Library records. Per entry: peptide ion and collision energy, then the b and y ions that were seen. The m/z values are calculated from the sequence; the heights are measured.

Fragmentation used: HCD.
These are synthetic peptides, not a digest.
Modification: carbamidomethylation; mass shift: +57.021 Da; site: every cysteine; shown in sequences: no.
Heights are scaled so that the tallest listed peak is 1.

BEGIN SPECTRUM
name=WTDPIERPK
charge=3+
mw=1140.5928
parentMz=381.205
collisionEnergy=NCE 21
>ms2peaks
147.113 = 0.020 = y(1)
200.637 = 0.010 = y(3)^2
244.166 = 0.020 = y(2)
288.134 = 0.020 = b(2)
321.700 = 0.010 = y(5)^2
370.227 = 1.000 = y(6)^2
400.267 = 0.050 = y(3)
403.161 = 0.020 = b(3)
427.740 = 0.160 = y(7)^2
478.264 = 0.320 = y(8)^2
500.214 = 0.030 = b(4)
529.309 = 0.350 = y(4)
642.393 = 0.050 = y(5)
739.446 = 0.080 = y(6)
END SPECTRUM

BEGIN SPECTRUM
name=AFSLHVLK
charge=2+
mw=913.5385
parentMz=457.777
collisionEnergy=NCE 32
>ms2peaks
147.113 = 0.240 = y(1)
219.113 = 0.320 = b(2)
248.666 = 0.030 = y(4)^2
260.197 = 0.120 = y(2)
305.208 = 0.030 = y(5)^2
306.145 = 0.100 = b(3)
348.724 = 0.120 = y(6)^2
359.265 = 0.180 = y(3)
422.258 = 0.230 = y(7)^2
496.324 = 0.320 = y(4)
556.288 = 0.090 = b(5)
609.408 = 0.180 = y(5)
655.356 = 0.070 = b(6)
696.440 = 1.000 = y(6)
768.440 = 0.020 = b(7)
843.509 = 0.110 = y(7)
END SPECTRUM

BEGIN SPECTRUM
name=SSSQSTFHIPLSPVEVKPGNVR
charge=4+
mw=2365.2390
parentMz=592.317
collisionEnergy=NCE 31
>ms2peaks
175.071 = 0.250 = b(2)
175.119 = 0.040 = y(1)
271.656 = 0.050 = y(5)^2
335.703 = 0.050 = y(6)^2
365.549 = 0.030 = y(10)^3
385.238 = 0.050 = y(7)^2
390.162 = 0.020 = b(4)
431.688 = 0.020 = b(8)^2
445.252 = 0.020 = y(4)
449.759 = 0.040 = y(8)^2
464.605 = 0.140 = y(13)^3
499.293 = 0.040 = y(9)^2
542.305 = 0.830 = y(5)
547.819 = 0.330 = y(10)^2
591.336 = 0.370 = y(11)^2
597.009 = 0.020 = y(16)^3
630.691 = 0.030 = y(17)^3
647.878 = 0.070 = y(12)^2
659.702 = 0.150 = y(18)^3
670.399 = 0.190 = y(6)
685.341 = 0.020 = b(13)^2
696.404 = 1.000 = y(13)^2
702.388 = 0.060 = y(19)^3
731.399 = 0.290 = y(20)^3
752.946 = 0.130 = y(14)^2
760.410 = 0.080 = y(21)^3
769.468 = 0.140 = y(7)
821.475 = 0.050 = y(15)^2
862.369 = 0.070 = b(8)
895.010 = 0.010 = y(16)^2
898.510 = 0.140 = y(8)
975.453 = 0.020 = b(9)
989.049 = 0.010 = y(18)^2
997.579 = 0.030 = y(9)
1094.632 = 0.120 = y(10)
1181.664 = 0.040 = y(11)
1185.590 = 0.020 = b(11)
1391.801 = 0.040 = y(13)
END SPECTRUM

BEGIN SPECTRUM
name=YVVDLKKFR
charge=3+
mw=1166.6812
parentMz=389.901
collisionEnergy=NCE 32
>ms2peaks
175.119 = 0.910 = y(1)
263.139 = 0.070 = b(2)
289.692 = 0.270 = y(4)^2
322.187 = 0.280 = y(2)
346.234 = 0.600 = y(5)^2
403.748 = 0.580 = y(6)^2
450.282 = 1.000 = y(3)
453.282 = 0.600 = y(7)^2
502.816 = 0.160 = y(8)^2
578.377 = 0.750 = y(4)
691.461 = 0.400 = y(5)
806.488 = 0.710 = y(6)
905.557 = 0.090 = y(7)
END SPECTRUM

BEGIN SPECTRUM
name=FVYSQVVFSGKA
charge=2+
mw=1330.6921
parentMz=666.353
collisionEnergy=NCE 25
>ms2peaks
218.150 = 0.030 = y(2)
247.144 = 0.430 = b(2)
275.171 = 0.060 = y(3)
362.203 = 0.120 = y(4)
410.207 = 0.070 = b(3)
418.237 = 0.010 = y(8)^2
497.239 = 0.040 = b(4)
509.272 = 0.200 = y(5)
543.285 = 0.170 = y(10)^2
592.819 = 0.010 = y(11)^2
608.340 = 0.180 = y(6)
625.298 = 0.050 = b(5)
707.409 = 0.150 = y(7)
724.366 = 0.090 = b(6)
823.435 = 0.050 = b(7)
835.467 = 0.100 = y(8)
922.499 = 0.360 = y(9)
970.503 = 0.030 = b(8)
1085.563 = 1.000 = y(10)
1184.631 = 0.040 = y(11)
END SPECTRUM

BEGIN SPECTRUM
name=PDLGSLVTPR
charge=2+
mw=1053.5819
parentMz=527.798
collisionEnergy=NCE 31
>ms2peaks
175.119 = 0.070 = y(1)
213.087 = 1.000 = b(2)
272.172 = 0.120 = y(2)
326.171 = 0.250 = b(3)
373.219 = 0.190 = y(3)
383.193 = 0.070 = b(4)
470.225 = 0.050 = b(5)
472.288 = 0.270 = y(4)
583.309 = 0.050 = b(6)
585.372 = 0.220 = y(5)
672.404 = 0.330 = y(6)
682.377 = 0.030 = b(7)
729.425 = 0.940 = y(7)
783.425 = 0.010 = b(8)
842.509 = 0.680 = y(8)
957.536 = 0.580 = y(9)
END SPECTRUM

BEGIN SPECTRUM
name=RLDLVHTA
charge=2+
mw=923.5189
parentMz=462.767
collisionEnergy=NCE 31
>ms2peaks
191.103 = 0.160 = y(2)
328.162 = 0.070 = y(3)
367.719 = 0.270 = b(6)^2
385.219 = 0.200 = b(3)
418.243 = 0.200 = b(7)^2
498.303 = 0.290 = b(4)
597.372 = 1.000 = b(5)
734.431 = 0.140 = b(6)
END SPECTRUM

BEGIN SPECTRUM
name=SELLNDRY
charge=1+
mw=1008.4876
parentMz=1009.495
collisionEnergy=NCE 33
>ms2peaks
217.082 = 0.310 = b(2)
330.166 = 0.500 = b(3)
338.182 = 1.000 = y(2)
443.250 = 0.120 = b(4)
453.209 = 0.080 = y(3)
567.252 = 0.090 = y(4)
680.336 = 0.050 = y(5)
793.420 = 0.500 = y(6)
828.421 = 0.230 = b(7)
END SPECTRUM